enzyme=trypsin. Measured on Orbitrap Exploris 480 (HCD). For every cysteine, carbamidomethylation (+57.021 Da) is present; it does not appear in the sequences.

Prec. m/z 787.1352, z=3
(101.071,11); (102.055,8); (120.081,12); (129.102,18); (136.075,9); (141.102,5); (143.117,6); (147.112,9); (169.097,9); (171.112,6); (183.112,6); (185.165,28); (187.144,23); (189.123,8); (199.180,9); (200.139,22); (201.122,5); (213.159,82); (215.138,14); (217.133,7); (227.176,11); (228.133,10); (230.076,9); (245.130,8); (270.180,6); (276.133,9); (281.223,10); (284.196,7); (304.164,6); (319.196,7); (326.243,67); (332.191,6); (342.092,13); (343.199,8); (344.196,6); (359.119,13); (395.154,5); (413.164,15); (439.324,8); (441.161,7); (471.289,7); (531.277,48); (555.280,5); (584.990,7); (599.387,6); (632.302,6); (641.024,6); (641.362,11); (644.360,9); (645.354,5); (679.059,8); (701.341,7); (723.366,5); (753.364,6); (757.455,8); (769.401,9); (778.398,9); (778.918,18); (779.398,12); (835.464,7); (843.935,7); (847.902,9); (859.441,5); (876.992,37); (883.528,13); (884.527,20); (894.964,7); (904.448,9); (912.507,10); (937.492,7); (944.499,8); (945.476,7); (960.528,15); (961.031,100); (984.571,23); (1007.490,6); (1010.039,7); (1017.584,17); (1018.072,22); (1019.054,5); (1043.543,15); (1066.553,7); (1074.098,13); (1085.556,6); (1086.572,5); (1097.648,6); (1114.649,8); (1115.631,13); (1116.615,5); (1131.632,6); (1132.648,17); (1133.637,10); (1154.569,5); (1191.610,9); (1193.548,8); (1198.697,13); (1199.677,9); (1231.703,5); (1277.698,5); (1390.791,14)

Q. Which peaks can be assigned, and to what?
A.
* 102.055 = immonium E
* 129.102 = y(1)-H2O
* 147.112 = y(1)
* 185.165 = a(2)
* 200.139 = y(2)-H2O
* 201.122 = y(2)-NH3
* 213.159 = b(2)
* 228.133 = internal IGG
* 284.196 = internal GII
* 319.196 = y(3)
* 326.243 = b(3)
* 439.324 = b(4)
* 531.277 = y(5)
* 555.280 = internal PAEEK
* 644.360 = y(6)
* 757.455 = y(7)
* 876.992 = y(17)++
* 912.507 = y(18)++
* 961.031 = y(19)++
* 984.571 = y(10)
* 1017.584 = y(20)++
* 1097.648 = y(11)
* 1198.697 = y(12)

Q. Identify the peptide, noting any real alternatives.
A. VLILPAPAEEKTIGGIIIPDTAK
Match probability: 99%
Close rivals: none